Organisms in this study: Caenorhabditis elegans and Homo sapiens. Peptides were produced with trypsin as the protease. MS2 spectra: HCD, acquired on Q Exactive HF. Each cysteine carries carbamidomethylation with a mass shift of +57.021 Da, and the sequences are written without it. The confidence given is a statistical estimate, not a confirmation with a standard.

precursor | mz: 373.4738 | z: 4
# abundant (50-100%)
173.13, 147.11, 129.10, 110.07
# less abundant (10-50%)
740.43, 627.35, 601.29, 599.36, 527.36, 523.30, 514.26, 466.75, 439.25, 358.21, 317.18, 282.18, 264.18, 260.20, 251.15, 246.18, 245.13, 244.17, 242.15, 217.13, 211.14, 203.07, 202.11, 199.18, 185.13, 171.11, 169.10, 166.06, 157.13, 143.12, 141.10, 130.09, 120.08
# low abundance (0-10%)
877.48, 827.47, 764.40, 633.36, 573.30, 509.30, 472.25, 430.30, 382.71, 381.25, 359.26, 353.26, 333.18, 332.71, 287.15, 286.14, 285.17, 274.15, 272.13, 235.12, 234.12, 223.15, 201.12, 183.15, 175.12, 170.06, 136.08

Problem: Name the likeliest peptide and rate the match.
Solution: SLRDEILHPAIVK, probability 99%

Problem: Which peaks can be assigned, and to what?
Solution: y_1 at 147.11 | y_2 at 246.18 | y_3 at 359.26 | y_4 at 430.30 | y_5 at 527.36 | y_5++ at 264.18 | y_6++ at 332.71 | b_2 at 201.12 | b_4 at 472.25 | b_5 at 601.29 | b_7 at 827.47 | y_1-H2O at 129.10 | y_1-NH3 at 130.09 | a_2 at 173.13 | a_5 at 573.30 | int. PAI at 282.18 | int. PAIV at 381.25 | int. LRDE at 514.26 | Imm-H at 110.07

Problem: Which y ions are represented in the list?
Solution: y1, y2, y3, y4, y5 and y6.